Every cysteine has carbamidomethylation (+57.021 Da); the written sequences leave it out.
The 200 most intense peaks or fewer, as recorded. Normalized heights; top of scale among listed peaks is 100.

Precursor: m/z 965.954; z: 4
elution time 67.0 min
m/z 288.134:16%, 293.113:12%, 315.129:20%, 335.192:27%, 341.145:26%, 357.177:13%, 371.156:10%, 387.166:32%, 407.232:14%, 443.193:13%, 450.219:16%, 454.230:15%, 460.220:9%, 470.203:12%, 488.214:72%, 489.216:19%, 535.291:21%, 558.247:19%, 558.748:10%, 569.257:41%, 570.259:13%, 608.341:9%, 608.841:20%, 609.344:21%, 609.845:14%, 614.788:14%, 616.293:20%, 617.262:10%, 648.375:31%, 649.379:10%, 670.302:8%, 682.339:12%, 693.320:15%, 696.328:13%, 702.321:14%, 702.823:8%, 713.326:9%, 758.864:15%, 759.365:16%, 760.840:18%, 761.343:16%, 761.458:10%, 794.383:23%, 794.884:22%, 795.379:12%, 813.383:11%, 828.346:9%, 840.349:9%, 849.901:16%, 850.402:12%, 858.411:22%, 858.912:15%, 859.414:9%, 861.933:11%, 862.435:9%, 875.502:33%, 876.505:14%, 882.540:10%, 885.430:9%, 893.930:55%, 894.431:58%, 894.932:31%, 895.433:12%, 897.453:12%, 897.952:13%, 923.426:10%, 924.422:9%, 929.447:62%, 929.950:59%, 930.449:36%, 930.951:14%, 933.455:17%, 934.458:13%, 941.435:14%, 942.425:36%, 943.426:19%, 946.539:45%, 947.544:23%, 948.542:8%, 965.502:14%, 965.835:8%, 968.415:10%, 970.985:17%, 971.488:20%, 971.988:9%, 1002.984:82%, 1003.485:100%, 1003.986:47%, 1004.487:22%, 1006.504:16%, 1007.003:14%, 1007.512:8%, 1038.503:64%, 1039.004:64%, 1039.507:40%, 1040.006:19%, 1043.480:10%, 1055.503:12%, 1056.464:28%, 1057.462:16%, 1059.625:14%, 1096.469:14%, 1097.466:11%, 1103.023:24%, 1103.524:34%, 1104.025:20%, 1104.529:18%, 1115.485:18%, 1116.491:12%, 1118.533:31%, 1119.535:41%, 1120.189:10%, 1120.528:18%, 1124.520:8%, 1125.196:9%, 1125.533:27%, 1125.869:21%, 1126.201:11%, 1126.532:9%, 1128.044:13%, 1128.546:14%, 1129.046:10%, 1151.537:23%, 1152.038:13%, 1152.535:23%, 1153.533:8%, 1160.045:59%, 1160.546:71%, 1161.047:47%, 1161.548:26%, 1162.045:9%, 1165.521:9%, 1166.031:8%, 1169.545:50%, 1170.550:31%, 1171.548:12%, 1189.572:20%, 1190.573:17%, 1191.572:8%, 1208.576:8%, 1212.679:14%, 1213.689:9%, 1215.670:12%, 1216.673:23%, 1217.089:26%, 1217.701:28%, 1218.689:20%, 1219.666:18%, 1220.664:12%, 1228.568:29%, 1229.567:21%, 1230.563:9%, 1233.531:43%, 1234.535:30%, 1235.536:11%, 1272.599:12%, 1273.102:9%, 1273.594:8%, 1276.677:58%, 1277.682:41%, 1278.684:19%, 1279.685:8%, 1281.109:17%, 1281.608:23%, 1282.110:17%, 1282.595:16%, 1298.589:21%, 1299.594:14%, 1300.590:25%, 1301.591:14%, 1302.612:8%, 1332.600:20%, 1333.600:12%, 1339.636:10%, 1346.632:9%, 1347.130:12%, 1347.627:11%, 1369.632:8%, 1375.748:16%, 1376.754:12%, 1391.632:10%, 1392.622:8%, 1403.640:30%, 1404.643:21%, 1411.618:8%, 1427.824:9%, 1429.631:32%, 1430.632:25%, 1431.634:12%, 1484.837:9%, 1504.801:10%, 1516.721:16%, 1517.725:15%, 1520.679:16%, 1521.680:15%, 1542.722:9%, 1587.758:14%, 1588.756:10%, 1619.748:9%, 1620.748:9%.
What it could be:
- AEWTPQDLDLMEINEAFAAQALAVHQQM[+15.9949]GWDTSK (99%)
Theoretical neutral mass: 3859.7822 Da; Bonds covered: 27 of 33; Precursor neutral mass: 3859.787 Da
Peak assignments: y18^2 isotope at 1003.485; y18^2 at 1002.984; b4 at 488.214; y21^2 isotope at 1160.546; y19^2 at 1038.503; y19^2 isotope at 1039.004; y17^2 at 929.447; y17^2 isotope at 929.950; y21^2 at 1160.045; y16^2 isotope at 894.431; y16^2 at 893.930; b10 at 1169.545; y18^2 2nd isotope at 1003.986; y21^2 2nd isotope at 1161.047; y10 at 1233.531; int PQDLD at 569.257; y19^2 2nd isotope at 1039.507; y17^2 2nd isotope at 930.449; y20^2 isotope at 1103.524; b12 at 1429.631; b3 at 387.166; y16^2 2nd isotope at 894.932; b10 isotope at 1170.550; y10 isotope at 1234.535; y12 at 1403.640; b9 at 1056.464; y3 at 335.192; y30^3 isotope at 1125.533; int PQD at 341.145; y21^2 3rd isotope at 1161.548; b11 at 1300.590; b12 isotope at 1430.632; y20^2 at 1103.023; y23^2 isotope at 1281.608; y14^2 at 794.383; b10-H2O isotope at 1152.535; b10-H2O at 1151.537; y15^2 at 858.411; y18^2 3rd isotope at 1004.487; y14^2 isotope at 794.884; y12 isotope at 1404.643; y30^3 2nd isotope at 1125.869; y20^2 2nd isotope at 1104.025; y11 at 1332.600; int NEA at 315.129; y18-CH4SO^2 isotope at 971.488; b4 isotope at 489.216; y19^2 3rd isotope at 1040.006; y20^2 3rd isotope at 1104.529; y23^2 2nd isotope at 1282.110; y18-CH4SO^2 at 970.985; y23^2 at 1281.109; y13^2 isotope at 759.365; y15-NH3^2 at 849.901; b9 isotope at 1057.462; y19-CH4SO^2 at 1006.504; y13 at 1516.721; y4 at 450.219; int WT at 288.134; y15^2 isotope at 858.912; y13 isotope at 1517.725; int PQDL at 454.230; y13^2 at 758.864; y6 at 693.320; y12^2 at 702.321; b8 at 941.435; b11 isotope at 1301.591; y21-CH4SO^2 isotope at 1128.546; y9 at 1096.469; y19-CH4SO^2 isotope at 1007.003; y17^2 3rd isotope at 930.951; y14 at 1587.758; int QDL at 357.177; int PQDLD isotope at 570.259; y21-CH4SO^2 at 1128.044; y17-CH4SO^2 isotope at 897.952; y15-NH3^2 isotope at 850.402; b12 2nd isotope at 1431.634; int PQDLDL at 682.339; y23-NH3^2 at 1272.599; y17-CH4SO^2 at 897.453; y24^2 isotope at 1347.130; y11 isotope at 1333.600; y16^2 3rd isotope at 895.433; y14^2 2nd isotope at 795.379; b10 2nd isotope at 1171.548; b4-H2O at 470.203; y30^3 3rd isotope at 1126.201; y16-CH4SO^2 at 861.933; y10 2nd isotope at 1235.536; y24^2 2nd isotope at 1347.627; y9 isotope at 1097.466; y12-CH4SO at 1339.636; y14 isotope at 1588.756; b8-H2O at 923.426; y8 at 968.415; y21-CH4SO^2 2nd isotope at 1129.046; y15^2 2nd isotope at 859.414; y23-NH3^2 isotope at 1273.102; b8-H2O isotope at 924.422; a4 at 460.220; y18-CH4SO^2 2nd isotope at 971.988; y30^3 at 1125.196; b13 at 1542.722; y16-CH4SO^2 isotope at 862.435; b7 at 828.346; b6 at 713.326; y24^2 at 1346.632; y7 at 840.349; b10-H2O 2nd isotope at 1153.533; y19-CH4SO^2 2nd isotope at 1007.512; y23-NH3^2 2nd isotope at 1273.594; b12-H2O at 1411.618; y12^2 isotope at 702.823

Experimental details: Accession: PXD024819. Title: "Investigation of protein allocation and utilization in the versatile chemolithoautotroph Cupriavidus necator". This one is from Cupriavidus necator H16. The protease used was trypsin. Fragment spectra were generated by HCD and measured on Q Exactive HF.